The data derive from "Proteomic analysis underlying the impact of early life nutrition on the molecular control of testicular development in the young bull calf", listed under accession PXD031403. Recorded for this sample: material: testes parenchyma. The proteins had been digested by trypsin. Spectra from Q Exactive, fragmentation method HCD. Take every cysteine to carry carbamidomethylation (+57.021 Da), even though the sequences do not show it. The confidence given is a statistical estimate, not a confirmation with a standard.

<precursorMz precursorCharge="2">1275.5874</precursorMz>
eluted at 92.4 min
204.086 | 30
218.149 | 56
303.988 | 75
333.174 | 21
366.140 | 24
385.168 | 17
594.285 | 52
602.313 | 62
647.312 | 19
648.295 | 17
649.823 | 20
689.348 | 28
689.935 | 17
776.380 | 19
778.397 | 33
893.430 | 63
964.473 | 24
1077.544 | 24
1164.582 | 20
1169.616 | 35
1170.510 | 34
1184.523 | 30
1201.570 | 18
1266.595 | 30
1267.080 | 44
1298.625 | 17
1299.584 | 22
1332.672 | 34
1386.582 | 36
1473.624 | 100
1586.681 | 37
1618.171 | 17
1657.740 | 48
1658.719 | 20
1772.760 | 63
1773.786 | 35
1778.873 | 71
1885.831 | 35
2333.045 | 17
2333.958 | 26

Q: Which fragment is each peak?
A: 218.15: y2+, 333.17: y3+, 602.31: y6+, 689.35: y7+, 776.38: y8+, 1184.52: y11+, 1386.58: y13+, 1473.62: y14+, 1586.68: y15+, 1657.74: y16+, 1772.76: y17+, 1885.83: y18+, 1170.51: y23++, 594.29: b6+, 778.40: b8+, 893.43: b9+, 964.47: b10+, 1077.54: b11+, 1164.58: b12+, 2333.05: b23+, 647.31: b7-H2O+, 648.30: b7-NH3+, 1266.60: prec-H2O++, 1267.08: prec-NH3++, 385.17: internal PTAD

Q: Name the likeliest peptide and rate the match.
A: PLGPNDAIDALSSDFTCSSPTADAK, near certain, 99%

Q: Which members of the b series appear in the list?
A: b6, b8, b9, b10, b11, b12 and b23.

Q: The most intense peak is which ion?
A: m/z 1473.624 is due to y14+, that is, the last 14 residues (SSDFTCSSPTADAK), charge 1+.